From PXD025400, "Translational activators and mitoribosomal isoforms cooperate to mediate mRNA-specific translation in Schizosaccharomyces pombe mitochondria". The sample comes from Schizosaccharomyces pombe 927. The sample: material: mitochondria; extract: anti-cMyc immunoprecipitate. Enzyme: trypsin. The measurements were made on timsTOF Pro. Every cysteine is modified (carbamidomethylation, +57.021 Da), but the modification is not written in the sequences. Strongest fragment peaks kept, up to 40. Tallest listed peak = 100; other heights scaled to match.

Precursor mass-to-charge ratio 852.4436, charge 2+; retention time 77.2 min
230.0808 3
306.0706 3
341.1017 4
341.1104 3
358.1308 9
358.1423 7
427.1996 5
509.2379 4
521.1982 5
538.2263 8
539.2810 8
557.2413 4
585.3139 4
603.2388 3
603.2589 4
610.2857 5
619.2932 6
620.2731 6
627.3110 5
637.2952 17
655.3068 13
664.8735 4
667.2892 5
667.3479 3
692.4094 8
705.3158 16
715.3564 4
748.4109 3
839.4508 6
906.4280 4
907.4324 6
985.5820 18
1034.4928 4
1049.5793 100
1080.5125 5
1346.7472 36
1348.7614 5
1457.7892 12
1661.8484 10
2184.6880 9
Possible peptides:
- NDQPTVPIM[Oxidation]AGYLIR	90%
Calculated mass: 1702.8712 Da; Error: +0.8 ppm; Bonds covered: 5 of 14; Protein match: Cytoskeletal signaling protein slm1 (slm1, O94447); Taxon: Schizosaccharomyces pombe; Measured neutral mass: 1702.873 Da; Stretches of unproven order: N1-D2, P4-V6, P7-I8, A10-R15
Assigned peaks: b2 (230.0808), b3-NH3 (341.1104), b3 (358.1308), b5-H2O (538.2263), a6 (627.3110), b6-H2O (637.2952), b6 (655.3068), y12-H2O++ (664.8735), y6 (692.4094), y7 (839.4508), y9-CH4SO (985.5820), y9 (1049.5793), y12 (1346.7472), y13-NH3 (1457.7892)